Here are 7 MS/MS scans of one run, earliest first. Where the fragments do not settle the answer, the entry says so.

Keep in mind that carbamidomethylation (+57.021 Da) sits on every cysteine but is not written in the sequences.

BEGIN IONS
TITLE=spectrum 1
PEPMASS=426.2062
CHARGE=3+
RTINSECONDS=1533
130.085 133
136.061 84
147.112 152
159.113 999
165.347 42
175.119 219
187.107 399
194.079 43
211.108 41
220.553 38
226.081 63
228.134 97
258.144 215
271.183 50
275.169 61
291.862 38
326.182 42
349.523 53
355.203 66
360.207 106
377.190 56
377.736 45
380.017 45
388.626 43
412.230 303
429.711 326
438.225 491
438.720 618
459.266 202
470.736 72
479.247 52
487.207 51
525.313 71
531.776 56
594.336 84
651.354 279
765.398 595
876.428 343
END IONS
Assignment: VSVQNGS[Phospho]IHQK
Match confidence: 99%
Next best: none in contention
Assigned peaks: 159.11 (a2+), 765.40 (y7-H3PO4+), 187.11 (b2+), 412.23 (y3+), 651.35 (y6-H3PO4+), 258.14 (y2-NH3+), 147.11 (y1+), 130.09 (y1-NH3+), 228.13 (int. VQ), 594.34 (y5-H3PO4+), 525.31 (y4+), 275.17 (y2+), 326.18 (y6-H3PO4++)

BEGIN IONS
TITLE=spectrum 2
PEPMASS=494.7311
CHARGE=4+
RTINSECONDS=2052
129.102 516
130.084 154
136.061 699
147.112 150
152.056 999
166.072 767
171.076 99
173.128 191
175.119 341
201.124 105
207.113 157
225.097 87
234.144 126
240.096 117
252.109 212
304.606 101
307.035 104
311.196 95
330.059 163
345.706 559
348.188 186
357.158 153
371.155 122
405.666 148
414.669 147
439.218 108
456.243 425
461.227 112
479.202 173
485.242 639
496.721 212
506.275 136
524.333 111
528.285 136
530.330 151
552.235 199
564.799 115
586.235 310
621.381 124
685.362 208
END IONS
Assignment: HSVS[Phospho]IHSFQSTSLHNSK
Match confidence: 50%
Next best: HS[Phospho]VSIHSFQSTSLHNSK (confidence 45%)
Assigned peaks (first sequence): 485.24 (y4+), 129.10 (y1-H2O+), 586.24 (b5-H2O+), 685.36 (y6+), 552.24 (b9++), 348.19 (y3+), 479.20 (b8-H2O++), 130.08 (y1-NH3+), 147.11 (y1+), 405.67 (b7-H2O++), 414.67 (b7++), 506.28 (b5-H3PO4+), 234.14 (y2+), 371.16 (b6++), 439.22 (b8-H3PO4++), 225.10 (b2+)

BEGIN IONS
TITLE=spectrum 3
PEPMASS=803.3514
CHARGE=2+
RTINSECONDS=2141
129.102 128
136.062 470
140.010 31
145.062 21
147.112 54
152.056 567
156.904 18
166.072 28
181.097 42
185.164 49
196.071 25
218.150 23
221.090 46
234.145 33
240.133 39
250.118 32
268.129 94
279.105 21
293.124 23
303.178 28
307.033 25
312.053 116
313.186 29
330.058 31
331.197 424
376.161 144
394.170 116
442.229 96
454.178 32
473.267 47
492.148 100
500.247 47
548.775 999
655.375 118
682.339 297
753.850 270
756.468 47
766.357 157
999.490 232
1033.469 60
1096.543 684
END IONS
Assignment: GSS[Phospho]PTPPCSPVQPSK
Match confidence: 95%
Next best: none in contention
Assigned peaks: 548.78 (y10++), 1096.54 (y10+), 331.20 (y3+), 682.34 (y13-H3PO4++), 999.49 (y9+), 129.10 (y1-H2O+), 655.38 (y6+), 492.15 (b5-H2O+), 442.23 (y4-NH3+), 147.11 (y1+), 500.25 (y9++), 234.15 (y2+), 313.19 (y3-H2O+), 145.06 (b2+)

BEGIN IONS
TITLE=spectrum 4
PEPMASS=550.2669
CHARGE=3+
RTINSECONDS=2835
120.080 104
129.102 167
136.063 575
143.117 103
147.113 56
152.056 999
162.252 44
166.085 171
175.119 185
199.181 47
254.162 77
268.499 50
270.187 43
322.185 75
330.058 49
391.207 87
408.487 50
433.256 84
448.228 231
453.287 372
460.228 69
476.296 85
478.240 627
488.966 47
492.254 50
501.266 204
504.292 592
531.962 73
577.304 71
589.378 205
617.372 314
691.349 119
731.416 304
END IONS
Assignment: RIYALNENVSS[Phospho]FR
Match confidence: 80%
Next best: RIYALNENVS[Phospho]SFR (confidence 15%)
Assigned peaks (first sequence): 478.24 (y4-H3PO4+), 504.29 (b4+), 617.37 (b5+), 731.42 (b6+), 589.38 (a5+), 175.12 (y1+), 691.35 (y6-H3PO4+), 120.08 (F immonium), 391.21 (y3-H3PO4+), 476.30 (a4+), 433.26 (b3+), 322.19 (y2+), 577.30 (y5-H3PO4+), 270.19 (b2+)

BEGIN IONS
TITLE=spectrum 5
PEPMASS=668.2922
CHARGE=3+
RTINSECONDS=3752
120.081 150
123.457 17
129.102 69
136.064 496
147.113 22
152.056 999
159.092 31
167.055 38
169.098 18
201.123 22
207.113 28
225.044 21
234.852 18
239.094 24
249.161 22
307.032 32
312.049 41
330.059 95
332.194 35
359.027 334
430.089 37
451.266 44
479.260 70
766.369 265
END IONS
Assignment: YAS[Phospho]NVCFTTLGTEFGQK
Match confidence: 30%
Next best: YASNVCFTT[Phospho]LGTEFGQK (confidence 30%); YASNVCFT[Phospho]TLGTEFGQK (confidence 25%)
Assigned peaks (first sequence): 766.37 (y7+), 120.08 (F immonium), 479.26 (y4+), 129.10 (y1-H2O+), 332.19 (y3+), 207.11 (a2+), 147.11 (y1+)

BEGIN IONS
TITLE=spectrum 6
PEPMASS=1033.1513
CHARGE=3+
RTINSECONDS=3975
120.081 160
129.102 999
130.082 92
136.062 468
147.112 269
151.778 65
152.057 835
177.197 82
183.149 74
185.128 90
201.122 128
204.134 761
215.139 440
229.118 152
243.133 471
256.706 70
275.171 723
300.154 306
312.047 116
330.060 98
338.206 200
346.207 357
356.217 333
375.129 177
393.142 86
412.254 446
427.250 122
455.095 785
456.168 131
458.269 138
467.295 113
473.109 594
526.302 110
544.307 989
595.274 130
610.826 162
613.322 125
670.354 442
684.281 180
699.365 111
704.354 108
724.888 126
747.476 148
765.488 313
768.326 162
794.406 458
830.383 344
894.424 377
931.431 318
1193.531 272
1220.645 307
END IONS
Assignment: ELLAKPIGPDDAIDALSSDFTCGS[Phospho]PTAAGK
Match confidence: 99%
Next best: none in contention
Assigned peaks: 129.10 (y1-H2O+), 544.31 (y6+), 204.13 (y2+), 275.17 (y3+), 243.13 (b2+), 670.35 (y8-H3PO4+), 215.14 (a2+), 346.21 (y4+), 830.38 (y9-H3PO4+), 356.22 (b3+), 931.43 (y10-H3PO4+), 765.49 (b7+), 1220.65 (b12+), 300.15 (int. DAI), 1193.53 (y12-H3PO4+), 147.11 (y1+), 338.21 (b3-H2O+), 610.83 (b12++), 768.33 (y8+), 120.08 (F immonium), 229.12 (int. ID), 747.48 (b7-H2O+), 456.17 (y9-NH3++), 595.27 (int. PIGPDD), 201.12 (int. LS), 724.89 (b14++), 613.32 (y7-H3PO4+), 427.25 (b4+), 526.30 (y6-H2O+), 185.13 (int. LA)

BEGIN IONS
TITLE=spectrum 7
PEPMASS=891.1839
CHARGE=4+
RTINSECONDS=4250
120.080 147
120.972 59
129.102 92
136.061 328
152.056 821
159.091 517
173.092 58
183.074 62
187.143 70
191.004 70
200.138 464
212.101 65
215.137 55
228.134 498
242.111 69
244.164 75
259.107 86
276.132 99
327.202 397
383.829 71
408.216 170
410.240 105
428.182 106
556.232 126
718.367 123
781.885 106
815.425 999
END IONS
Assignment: NLVTLATATTDAAQTLALAQDHS[Phospho]MDIPSQDQLK
Match confidence: 30%
Next best: NLVTLATATTDAAQT[Phospho]LALAQDHSMDIPSQDQLK (confidence 10%); NLVTLAT[Phospho]ATTDAAQTLALAQDHSMDIPSQDQLK (confidence 5%); NLVTLATAT[Phospho]TDAAQTLALAQDHSMDIPSQDQLK (confidence 5%)
Assigned peaks (first sequence): 815.43 (y7+), 228.13 (b2+), 200.14 (a2+), 327.20 (b3+), 408.22 (y7++), 556.23 (int. PSQDQ), 718.37 (y6+), 410.24 (b4-H2O+), 129.10 (y1-H2O+), 187.14 (int. TL-CO), 173.09 (int. AT), 215.14 (int. TL)

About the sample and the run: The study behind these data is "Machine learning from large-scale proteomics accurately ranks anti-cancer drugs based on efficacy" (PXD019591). organism=Homo sapiens. Sample conditions: material: cancer cell line. Peptides were generated by digestion with trypsin. Data were collected on Q Exactive Plus.